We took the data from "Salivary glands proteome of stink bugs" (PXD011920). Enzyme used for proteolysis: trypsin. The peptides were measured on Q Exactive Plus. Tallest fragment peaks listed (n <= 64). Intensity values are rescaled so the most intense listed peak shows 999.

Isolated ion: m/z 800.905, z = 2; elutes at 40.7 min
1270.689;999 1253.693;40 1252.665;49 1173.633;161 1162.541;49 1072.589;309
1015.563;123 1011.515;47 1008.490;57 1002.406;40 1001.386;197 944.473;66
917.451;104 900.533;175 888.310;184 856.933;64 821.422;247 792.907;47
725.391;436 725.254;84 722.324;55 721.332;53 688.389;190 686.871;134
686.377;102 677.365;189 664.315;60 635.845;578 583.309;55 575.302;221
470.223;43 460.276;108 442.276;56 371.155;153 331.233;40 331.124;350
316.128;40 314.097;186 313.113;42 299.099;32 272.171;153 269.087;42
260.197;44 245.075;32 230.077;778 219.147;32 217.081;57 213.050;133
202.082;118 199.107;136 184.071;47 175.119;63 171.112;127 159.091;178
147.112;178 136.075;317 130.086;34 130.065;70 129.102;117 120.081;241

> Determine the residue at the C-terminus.
The residue is lysine (K).

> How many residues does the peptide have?
15 amino acid residues.

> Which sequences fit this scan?
1. NDTPTGDVLLDEALK: 0.99

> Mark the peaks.
129.10 (y1-18); 130.09 (y1-17); 147.11 (y1); 171.11 (internal TP-28); 199.11 (internal TP); 202.08 (a2); 213.05 (b2-17); 217.08 (internal DT); 230.08 (b2); 245.08 (internal DE); 260.20 (y2); 313.11 (b3-18); 314.10 (b3-17); 331.12 (b3); 331.23 (y3); 371.16 (internal PTGD); 460.28 (y4); 470.22 (internal PTGDV); 575.30 (y5); 583.31 (internal PTGDVL); 635.85 (y12^2); 677.37 (y13-18^2); 686.38 (y13^2); 688.39 (y6); 900.53 (y8); 1008.49 (b10-18); 1015.56 (y9); 1072.59 (y10); 1173.63 (y11); 1252.67 (y12-18); 1270.69 (y12)

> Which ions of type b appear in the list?
b2 and b3.

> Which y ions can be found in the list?
y1, y2, y3, y4, y5, y6, y8, y9, y10, y11, y12 and y13.